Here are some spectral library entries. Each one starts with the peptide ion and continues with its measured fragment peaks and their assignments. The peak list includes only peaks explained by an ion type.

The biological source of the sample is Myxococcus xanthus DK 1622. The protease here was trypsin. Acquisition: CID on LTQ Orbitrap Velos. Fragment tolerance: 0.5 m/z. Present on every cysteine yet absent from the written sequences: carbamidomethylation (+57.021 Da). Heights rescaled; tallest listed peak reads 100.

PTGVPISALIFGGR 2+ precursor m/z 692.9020
(327.2, 23.7) a4+
(355.2, 21.9) b4+
(356.2, 2.8) b4+ 13C
(418.3, 2.2) y4-H2O+
(436.2, 3.0) y4+
(662.5, 4.7) y6+
(684.0, 2.8) precursor-H2O++
(820.6, 5.8) y8+
(821.7, 3.8) y8+ 13C
(933.6, 2.6) y9+
(1030.7, 100.0) y10+
(1031.7, 38.7) y10+ 13C
(1186.8, 3.4) y12+
(1188.0, 2.1) y12+ 13C
Estimated probability: 0.99

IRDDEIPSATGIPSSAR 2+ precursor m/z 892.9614
(368.2, 5.8) b3-NH3+
(385.2, 12.3) b3+
(403.2, 5.6) y4-NH3+
(500.2, 95.8) b4+
(501.1, 27.6) b4+ 13C
(517.3, 22.1) y5+
(601.3, 10.6) a5+
(629.4, 60.1) b5+
(725.4, 6.7) b6-NH3+
(742.4, 26.2) b6+
(770.4, 10.2) y8-H2O+ or b15++
(788.4, 28.0) y8+
(789.5, 6.0) y8+ 13C
(836.6, 5.5) y16++
(842.5, 5.8) y9-NH3+
(859.4, 8.2) y9+
(884.0, 18.8) precursor-H2O++
(1043.6, 100.0) y11+
(1044.6, 51.5) y11+ 13C
(1098.7, 8.1) b10+
(1137.5, 6.9) b11-H2O+
(1155.6, 9.1) b11+
(1156.6, 40.1) y12+
(1267.7, 7.2) y13-H2O+
(1268.6, 35.2) b12+
(1269.8, 19.2) b12+ 13C
(1285.7, 66.2) y13+
(1286.7, 53.2) y13+ 13C
(1383.7, 6.3) y14-NH3+
(1400.8, 20.5) y14+
(1401.9, 16.0) y14+ 13C
(1515.7, 19.2) y15+
Estimated probability: 0.99

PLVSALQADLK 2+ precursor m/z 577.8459
(211.1, 38.5) b2+
(242.3, 6.5) y2-H2O+
(260.3, 25.3) y2+
(310.3, 23.2) b3+
(344.2, 14.1) y6++
(357.3, 8.3) y3-H2O+
(375.3, 10.8) y3+
(379.2, 5.8) b4-H2O+
(397.2, 13.5) b4+
(428.4, 7.0) y4-H2O+
(446.3, 17.8) y4+
(450.4, 11.0) b5-H2O+
(468.3, 11.5) b5+
(563.4, 4.8) b6-H2O+
(687.5, 40.4) y6+
(688.5, 11.6) y6+ 13C
(709.6, 5.9) b7+
(780.5, 9.3) b8+
(845.5, 94.5) y8+
(846.7, 25.3) y8+ 13C
(877.5, 100.0) b9-H2O+
(878.5, 47.4) b9-H2O+ 13C
(895.6, 32.3) b9+
(896.7, 13.3) b9+ 13C
(944.7, 98.7) y9+
(945.7, 38.0) y9+ 13C
(1008.6, 6.5) b10+
(1057.7, 8.8) y10+
Estimated probability: 0.99